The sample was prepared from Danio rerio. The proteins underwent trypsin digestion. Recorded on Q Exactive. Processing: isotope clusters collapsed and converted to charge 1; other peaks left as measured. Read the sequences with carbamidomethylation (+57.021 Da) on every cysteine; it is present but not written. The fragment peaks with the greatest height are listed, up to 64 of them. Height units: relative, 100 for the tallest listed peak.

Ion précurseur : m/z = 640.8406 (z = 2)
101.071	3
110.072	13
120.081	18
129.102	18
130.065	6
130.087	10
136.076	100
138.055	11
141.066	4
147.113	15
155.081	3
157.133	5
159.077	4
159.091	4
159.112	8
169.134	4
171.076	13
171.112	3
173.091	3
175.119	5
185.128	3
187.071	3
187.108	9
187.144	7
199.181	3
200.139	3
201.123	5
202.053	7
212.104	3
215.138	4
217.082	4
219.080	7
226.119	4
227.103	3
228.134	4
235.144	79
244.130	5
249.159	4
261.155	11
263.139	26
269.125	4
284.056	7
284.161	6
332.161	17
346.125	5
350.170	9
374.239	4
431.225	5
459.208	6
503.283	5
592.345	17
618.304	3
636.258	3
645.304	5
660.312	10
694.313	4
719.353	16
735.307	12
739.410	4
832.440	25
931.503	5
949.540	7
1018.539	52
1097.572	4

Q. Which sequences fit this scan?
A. YVSVITDEINK 99%

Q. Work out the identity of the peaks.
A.
147.11  y1 +K
261.16  y2 +N
374.24  y3 +I
503.28  y4 +E
618.30  y5 +D
719.35  y6 +T
832.44  y7 +I
931.50  y8 +V
1018.54  y9 +S
263.14  b2 +YV
350.17  b3 +S
129.10  y1-H2O
130.09  y1-NH3
244.13  y2-NH3
332.16  b3-H2O
431.23  b4-H2O
235.14  a2
159.11  internal VS-CO
187.11  internal VS
187.14  internal IT-CO
200.14  internal IN-CO
215.14  internal IT
217.08  internal TD
228.13  internal IN
346.13  internal TDE
459.21  internal ITDE
136.08  Y immonium

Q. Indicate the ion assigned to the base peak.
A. Identity of m/z 136.076: Y immonium - the immonium ion of tyrosine.

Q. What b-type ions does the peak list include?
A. b2 and b3.